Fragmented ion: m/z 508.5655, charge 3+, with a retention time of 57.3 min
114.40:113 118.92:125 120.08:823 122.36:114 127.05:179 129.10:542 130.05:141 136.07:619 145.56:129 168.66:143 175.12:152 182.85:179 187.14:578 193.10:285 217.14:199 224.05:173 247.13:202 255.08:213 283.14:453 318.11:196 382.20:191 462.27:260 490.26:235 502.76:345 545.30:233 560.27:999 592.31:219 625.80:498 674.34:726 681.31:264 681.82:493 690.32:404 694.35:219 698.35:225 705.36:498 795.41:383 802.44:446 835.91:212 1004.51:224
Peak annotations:
b2-H2O+: 127.05
y1+: 175.12
MDA internal: 318.11
y8++: 502.76
y4+: 545.30
y9++: 560.27
y10++: 625.80
y5+: 674.34
y11-H2O++: 681.31
y11++: 690.32
y6+: 802.44
y8+: 1004.51
Likeliest peptide: GSEMDAMKEEIQR 99%
Elemental formula: C60H102N18O24S2 | Precursor mass error: -0.6 ppm | Matched intensity: 37% | Bonds covered: 8 of 12 | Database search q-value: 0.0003 | Neutral mass: 1522.675 Da | Order taken from the database: G1-S2, A6-M7, E10-Q12

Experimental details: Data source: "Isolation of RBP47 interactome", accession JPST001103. The sample was taken from Arabidopsis thaliana. Proteins were proteolysed with trypsin. Instrument | LTQ Orbitrap.